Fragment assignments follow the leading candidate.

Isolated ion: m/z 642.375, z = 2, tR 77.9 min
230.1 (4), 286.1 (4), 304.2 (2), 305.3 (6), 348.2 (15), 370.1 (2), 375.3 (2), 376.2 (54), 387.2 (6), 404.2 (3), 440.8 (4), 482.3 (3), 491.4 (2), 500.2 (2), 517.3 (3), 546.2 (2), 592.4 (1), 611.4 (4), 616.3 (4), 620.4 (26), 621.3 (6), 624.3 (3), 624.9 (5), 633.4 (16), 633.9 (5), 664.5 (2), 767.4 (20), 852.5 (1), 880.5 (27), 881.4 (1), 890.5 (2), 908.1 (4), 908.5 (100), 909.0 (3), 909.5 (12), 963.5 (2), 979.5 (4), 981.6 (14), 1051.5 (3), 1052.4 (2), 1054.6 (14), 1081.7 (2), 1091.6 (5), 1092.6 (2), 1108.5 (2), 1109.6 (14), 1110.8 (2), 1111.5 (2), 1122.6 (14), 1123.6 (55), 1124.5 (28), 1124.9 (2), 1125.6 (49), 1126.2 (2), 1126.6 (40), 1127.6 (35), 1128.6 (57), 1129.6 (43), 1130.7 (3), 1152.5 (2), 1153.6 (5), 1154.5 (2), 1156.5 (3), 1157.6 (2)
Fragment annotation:
y3 +TQR: 404.2
y4 +L: 517.3
y7 +PFF: 908.5
b1 +(+304.21)-A: 376.2
b3 +PF: 620.4
b4 +F: 767.4
b5 +L: 880.5
b6 +T: 981.6
b7 +Q: 1109.6
y2-NH3: 286.1
y3-NH3: 387.2
y4-NH3: 500.2
y7-H2O: 890.5
b6-H2O: 963.5
b7-H2O: 1091.6
a1: 348.2
a3: 592.4
a7: 1081.7
precursor-H2O++: 633.4
b3 isotope: 621.3
b5 isotope: 881.4
b7 isotope: 1110.8
Best match: (+304.21)-APFFLTQR
Probability correct: 0.99
Modified residues: a TMTpro tag on the N-terminus | Calculated monoisotopic mass: 1282.7358 Da | Intensity explained: 42% | Backbone bonds with an ion: 6 of 7 | Source protein: 3-oxoacyl-[acyl-carrier protein] reductase (KY5_7357c, A0A291QLQ4) | Location: 124-131 | Order taken from the database: P2-F3

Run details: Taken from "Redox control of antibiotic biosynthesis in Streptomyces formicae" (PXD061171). Sample origin: Streptomyces formicae. Sample details: material: whole-cell biomass; medium: SFM agar; time: 5 days growth. Enzyme used for proteolysis: trypsin. Instrument: Orbitrap Eclipse (fragmentation by CID). Fragment masses are of low resolution, good to about 0.5 m/z.